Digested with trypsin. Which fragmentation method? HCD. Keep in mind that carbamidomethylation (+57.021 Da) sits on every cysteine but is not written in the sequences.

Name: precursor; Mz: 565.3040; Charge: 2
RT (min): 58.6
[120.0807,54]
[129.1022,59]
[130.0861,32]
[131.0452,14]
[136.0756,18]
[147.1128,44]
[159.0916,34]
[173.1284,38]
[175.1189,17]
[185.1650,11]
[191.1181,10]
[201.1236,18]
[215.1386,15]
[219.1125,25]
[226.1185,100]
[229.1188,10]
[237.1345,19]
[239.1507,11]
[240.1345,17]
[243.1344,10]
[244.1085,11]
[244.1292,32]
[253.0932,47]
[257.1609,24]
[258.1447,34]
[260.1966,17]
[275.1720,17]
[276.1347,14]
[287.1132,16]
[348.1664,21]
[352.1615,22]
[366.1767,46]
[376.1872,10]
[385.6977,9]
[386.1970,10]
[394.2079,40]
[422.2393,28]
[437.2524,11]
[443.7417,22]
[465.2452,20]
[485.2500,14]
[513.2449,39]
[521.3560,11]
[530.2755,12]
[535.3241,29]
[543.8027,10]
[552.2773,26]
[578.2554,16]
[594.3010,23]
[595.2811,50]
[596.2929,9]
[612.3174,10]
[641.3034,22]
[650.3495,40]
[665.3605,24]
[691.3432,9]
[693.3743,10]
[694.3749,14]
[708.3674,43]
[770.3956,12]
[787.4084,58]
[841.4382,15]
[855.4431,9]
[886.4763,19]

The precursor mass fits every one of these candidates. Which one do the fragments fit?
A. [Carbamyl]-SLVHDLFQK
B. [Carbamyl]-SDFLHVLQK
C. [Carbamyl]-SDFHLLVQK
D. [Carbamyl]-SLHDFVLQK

Option A.

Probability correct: 99%
Peak annotations:
b2-H2O+	226.1185
y1-H2O+	129.1022
y6+	787.4084
immonium F	120.0807
b5+	595.2811
internal HD	253.0932
internal HDL	366.1767
y1+	147.1128
b6+	708.3674
y6++	394.2079
y5+	650.3495
internal HDLF	513.2449
y2-NH3+	258.1447
y1-NH3+	130.0861
b2+	244.1292
y4+	535.3241
y3+	422.2393
y2-H2O+	257.1609
internal VHD	352.1615
y7++	443.7417
internal LVHD	465.2452
internal VH	237.1345
y7+	886.4763
internal DL-CO	201.1236
y2+	275.1720
internal FQ	276.1347
b1+	131.0452
internal DL	229.1188
internal DLF	376.1872
b7+	855.4431
y6-NH3++	385.6977